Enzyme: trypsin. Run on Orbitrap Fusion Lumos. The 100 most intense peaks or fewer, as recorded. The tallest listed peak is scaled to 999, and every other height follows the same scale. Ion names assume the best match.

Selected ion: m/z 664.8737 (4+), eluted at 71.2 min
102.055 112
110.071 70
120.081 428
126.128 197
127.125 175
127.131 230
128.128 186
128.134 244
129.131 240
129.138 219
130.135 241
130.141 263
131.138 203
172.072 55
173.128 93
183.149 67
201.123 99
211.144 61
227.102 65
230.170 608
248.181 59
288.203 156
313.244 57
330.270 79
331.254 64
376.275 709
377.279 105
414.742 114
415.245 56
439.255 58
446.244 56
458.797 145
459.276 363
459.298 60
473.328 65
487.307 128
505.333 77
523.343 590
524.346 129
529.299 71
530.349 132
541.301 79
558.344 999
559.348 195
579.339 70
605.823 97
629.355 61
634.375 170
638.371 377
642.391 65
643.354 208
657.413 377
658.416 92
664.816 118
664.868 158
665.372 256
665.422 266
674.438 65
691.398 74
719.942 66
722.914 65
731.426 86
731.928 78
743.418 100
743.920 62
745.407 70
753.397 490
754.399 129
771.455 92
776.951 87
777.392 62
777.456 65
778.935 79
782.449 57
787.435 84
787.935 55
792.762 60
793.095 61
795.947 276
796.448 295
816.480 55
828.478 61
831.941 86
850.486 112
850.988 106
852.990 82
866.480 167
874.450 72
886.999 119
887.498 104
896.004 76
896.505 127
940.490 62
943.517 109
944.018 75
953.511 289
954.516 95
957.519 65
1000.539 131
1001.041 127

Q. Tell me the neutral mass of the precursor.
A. Evaluating 4 × (m/z − 1.00728) gives 2655.466 Da.

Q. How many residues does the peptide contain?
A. Residues: 18.

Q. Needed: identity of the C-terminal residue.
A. Lysine, written K.

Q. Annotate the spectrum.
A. 102.055 (immonium E), 120.081 (immonium F), 126.128 (reporter ion), 127.125 (reporter ion), 127.131 (reporter ion), 128.128 (reporter ion), 128.134 (reporter ion), 129.131 (reporter ion), 129.138 (reporter ion), 130.135 (reporter ion), 130.141 (reporter ion), 131.138 (reporter ion), 172.072 (int NG), 173.128 (int LS-CO), 201.123 (int LS), 230.170 (whole tag), 376.275 (y1+), 377.279 (y1+ isotope), 459.276 (b3+), 487.307 (int K[TMT6plex]E), 505.333 (y2-H2O+), 523.343 (y2+), 524.346 (y2+ isotope), 530.349 (a4+), 558.344 (b4+), 559.348 (b4+ isotope), 634.375 (int EFK[TMT6plex]), 638.371 (y3+), 657.413 (b5+), 658.416 (b5+ isotope), 691.398 (int GEFK[TMT6plex]), 722.914 (b10-NH3++), 731.426 (b10++), 731.928 (b10++ isotope), 753.397 (y4+), 754.399 (y4+ isotope), 771.455 (b6+), 776.951 (y9++), 777.456 (y9++ isotope), 787.435 (b11-NH3++), 787.935 (b11-NH3++ isotope), 795.947 (b11++), 796.448 (b11++ isotope), 828.478 (b7+), 850.486 (y10++), 850.988 (y10++ isotope), 866.480 (y5+), 886.999 (b13-H2O++), 887.498 (b13-H2O++ isotope), 896.004 (b13++), 896.505 (b13++ isotope), 940.490 (b8-NH3+), 943.517 (y12++), 944.018 (y12++ isotope), 953.511 (y6+), 954.516 (y6+ isotope), 957.519 (b8+), 1000.539 (y13++), 1001.041 (y13++ isotope)

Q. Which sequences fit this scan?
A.
- [TMT6plex]-GTAVVNGEFK[TMT6plex]ELSLDDFK[TMT6plex] (confidence 99%)

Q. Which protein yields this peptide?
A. Thioredoxin-dependent peroxide reductase, mitochondrial (Prdx3, P20108), residues 75 to 92 (not unique: other genes encoding it, 1).

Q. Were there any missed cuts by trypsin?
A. Cleavage did not occur after K10; the total is 1.

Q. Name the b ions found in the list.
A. b3, b4, b5, b6, b7, b8, b10, b11 and b13.